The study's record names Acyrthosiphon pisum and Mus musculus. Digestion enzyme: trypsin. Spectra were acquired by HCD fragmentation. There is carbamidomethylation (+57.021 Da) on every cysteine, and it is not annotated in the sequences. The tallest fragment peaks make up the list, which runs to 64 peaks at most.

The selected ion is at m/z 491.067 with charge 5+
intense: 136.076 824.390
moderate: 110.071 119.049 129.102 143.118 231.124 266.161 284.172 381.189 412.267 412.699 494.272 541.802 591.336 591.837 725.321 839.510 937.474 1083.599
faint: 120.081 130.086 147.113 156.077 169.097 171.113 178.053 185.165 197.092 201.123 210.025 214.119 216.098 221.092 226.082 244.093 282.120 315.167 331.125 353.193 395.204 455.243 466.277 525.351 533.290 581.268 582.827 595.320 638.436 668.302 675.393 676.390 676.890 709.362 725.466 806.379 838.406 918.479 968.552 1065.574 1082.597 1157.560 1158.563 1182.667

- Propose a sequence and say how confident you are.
  VGSHITGGDIYGIVNENSLIKHK
Confidence: 99%
Other possibilities: n/a

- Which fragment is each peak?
  136.076 -> immonium Y; 824.390 -> b9; 143.118 -> internal-GI-CO; 110.071 -> immonium H; 284.172 -> y2; 937.474 -> b10; 129.102 -> a2; 494.272 -> b5; 591.837 -> y10^2 13C; 266.161 -> y2-H2O; 541.802 -> y9^2; 412.699 -> b9^2; 591.336 -> y10^2; 839.510 -> y7; 412.267 -> y3; 381.189 -> b4; 1083.599 -> y9 13C; 171.113 -> internal-GI; 676.890 -> y12^2 13C; 1082.597 -> y9; 244.093 -> internal-NE; 725.466 -> y6; 147.113 -> y1; 466.277 -> a5; 968.552 -> y8; 214.119 -> internal-VN; 525.351 -> y4; 676.390 -> y12^2; 216.098 -> internal-TGG; 595.320 -> b6; 130.086 -> y1-NH3; 395.204 -> internal-GSHI; 533.290 -> y9-NH3^2; 709.362 -> b8; 282.120 -> internal-GSH; 1158.563 -> b12 13C; 1157.560 -> b12; 315.167 -> internal-NSL; 331.125 -> internal-ENS; 1065.574 -> y9-NH3; 582.827 -> y10-NH3^2; 806.379 -> b9-H2O; 226.082 -> internal-NE-H2O; 638.436 -> y5; 221.092 -> internal-YG; 353.193 -> a4; 201.123 -> internal-SL

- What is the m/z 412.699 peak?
  The peak at m/z 412.699 comes from b9^2, that is, the first 9 residues (VGSHITGGD), charge 2+.

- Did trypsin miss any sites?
  1 altogether: after K21.